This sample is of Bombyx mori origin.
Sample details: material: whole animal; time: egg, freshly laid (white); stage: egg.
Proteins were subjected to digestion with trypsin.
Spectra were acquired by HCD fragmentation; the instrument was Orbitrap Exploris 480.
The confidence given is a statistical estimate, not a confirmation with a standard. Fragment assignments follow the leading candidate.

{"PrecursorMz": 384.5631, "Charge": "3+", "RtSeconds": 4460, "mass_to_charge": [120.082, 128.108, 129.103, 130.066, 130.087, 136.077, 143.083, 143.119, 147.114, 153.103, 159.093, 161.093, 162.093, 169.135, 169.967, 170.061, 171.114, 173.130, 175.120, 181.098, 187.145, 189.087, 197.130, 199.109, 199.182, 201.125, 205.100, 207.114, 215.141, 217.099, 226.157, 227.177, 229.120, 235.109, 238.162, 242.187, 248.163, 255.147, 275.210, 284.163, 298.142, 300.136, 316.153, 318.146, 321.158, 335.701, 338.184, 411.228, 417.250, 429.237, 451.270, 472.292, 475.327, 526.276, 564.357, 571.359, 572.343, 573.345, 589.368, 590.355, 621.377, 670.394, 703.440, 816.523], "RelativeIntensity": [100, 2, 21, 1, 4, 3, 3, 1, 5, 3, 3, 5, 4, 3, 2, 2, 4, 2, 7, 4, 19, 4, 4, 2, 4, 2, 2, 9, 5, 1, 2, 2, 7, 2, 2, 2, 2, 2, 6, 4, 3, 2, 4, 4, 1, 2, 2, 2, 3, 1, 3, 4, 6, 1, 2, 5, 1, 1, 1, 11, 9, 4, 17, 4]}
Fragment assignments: 120.082 = Imm-F | 129.103 = y(1)-H2O | 187.145 = int TI-CO | 703.440 = y(6) | 590.355 = y(5) | 207.114 = a(2) | 229.120 = int ID | 475.327 = y(4) | 275.210 = y(2) | 147.114 = y(1) | 215.141 = int TI | 161.093 = int ST-CO | 816.523 = y(7) | 318.146 = b(3)-H2O | 189.087 = int ST | 199.182 = int II-CO | 316.153 = int IDS | 130.087 = y(1)-NH3 | 197.130 = int TI-H2O | 298.142 = int IDS-H2O | 235.109 = b(2) | 201.125 = int SL | 227.177 = int II | 242.187 = int LK | 173.130 = int SL-CO | 217.099 = b(2)-H2O | 572.343 = y(5)-H2O | 429.237 = int IIDS
Interpretation: FSTIIDSLKK [0.99]
Chemical formula: C53H90N12O16
Backbone bonds with an ion: 7 of 9
Source protein: Serpin domain-containing protein (693100, A0A8R2QXL9)
Position in protein: 143-152
Organism: Bombyx mori
Precursor neutral mass: 1150.667 Da